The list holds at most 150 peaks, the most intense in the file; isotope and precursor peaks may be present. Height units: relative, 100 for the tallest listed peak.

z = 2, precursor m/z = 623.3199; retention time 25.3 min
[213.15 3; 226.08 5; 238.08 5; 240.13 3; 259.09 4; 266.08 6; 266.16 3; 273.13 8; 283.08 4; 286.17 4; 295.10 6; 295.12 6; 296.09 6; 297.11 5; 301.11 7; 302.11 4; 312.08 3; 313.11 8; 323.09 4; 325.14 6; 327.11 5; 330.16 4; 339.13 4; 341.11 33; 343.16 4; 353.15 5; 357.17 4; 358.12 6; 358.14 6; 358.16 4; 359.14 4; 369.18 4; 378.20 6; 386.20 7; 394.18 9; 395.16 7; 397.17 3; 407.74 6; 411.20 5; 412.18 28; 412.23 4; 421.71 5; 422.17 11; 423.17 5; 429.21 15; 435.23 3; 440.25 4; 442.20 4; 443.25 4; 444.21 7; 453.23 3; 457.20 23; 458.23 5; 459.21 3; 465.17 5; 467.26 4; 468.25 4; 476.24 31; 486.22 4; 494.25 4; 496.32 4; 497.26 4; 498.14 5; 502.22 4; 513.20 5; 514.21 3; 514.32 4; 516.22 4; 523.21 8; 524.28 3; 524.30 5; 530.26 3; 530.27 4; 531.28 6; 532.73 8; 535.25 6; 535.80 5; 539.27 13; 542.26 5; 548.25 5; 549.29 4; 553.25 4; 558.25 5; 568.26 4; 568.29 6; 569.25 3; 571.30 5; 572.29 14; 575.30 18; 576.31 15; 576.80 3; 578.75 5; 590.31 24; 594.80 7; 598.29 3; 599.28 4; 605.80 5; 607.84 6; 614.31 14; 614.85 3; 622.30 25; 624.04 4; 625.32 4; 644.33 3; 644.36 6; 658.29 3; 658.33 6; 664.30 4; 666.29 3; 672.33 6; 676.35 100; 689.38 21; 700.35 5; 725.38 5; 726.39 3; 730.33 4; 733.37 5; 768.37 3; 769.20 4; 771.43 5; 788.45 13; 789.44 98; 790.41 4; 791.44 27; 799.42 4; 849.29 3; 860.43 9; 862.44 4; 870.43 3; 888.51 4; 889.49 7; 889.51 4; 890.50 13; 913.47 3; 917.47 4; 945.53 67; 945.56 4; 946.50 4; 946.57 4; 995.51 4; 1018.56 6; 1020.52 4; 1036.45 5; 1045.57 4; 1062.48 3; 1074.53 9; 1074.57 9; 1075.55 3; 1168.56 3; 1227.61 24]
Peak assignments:
ion	m/z
y4	476.24
y5	575.30
y6	676.35
y7	789.44
y8	888.51
y9	945.53
y10	1074.57
y11(2+)	594.80
b3	301.11
b4	358.14
b5	457.20
y3-NH3	330.16
y4-H2O	458.23
y4-NH3	459.21
y6-H2O	658.33
y7-H2O	771.43
b4-NH3	341.11
b6-NH3	553.25
a5	429.21
precursor-H2O(2+)	614.31
internal ITVE	443.25
y8 iso1	889.51
Ranking:
  GNEGVITVEEAK [0.99]
Mods: none
Error: +0.3 ppm
Intensity explained: 38%
Bonds covered: 8 of 11
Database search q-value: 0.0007
From protein: Chaperonin GroEL (groEL, B8H163)
Position in protein: 170-181
Residues whose order the peaks leave open: E9-K12

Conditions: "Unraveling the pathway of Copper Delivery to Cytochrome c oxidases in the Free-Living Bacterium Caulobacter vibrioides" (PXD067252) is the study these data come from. The sample derives from Caulobacter vibrioides NA1000. Experimental condition: strain: NA1000; material: whole cells. Digestion: trypsin. Recorded on timsTOF Pro.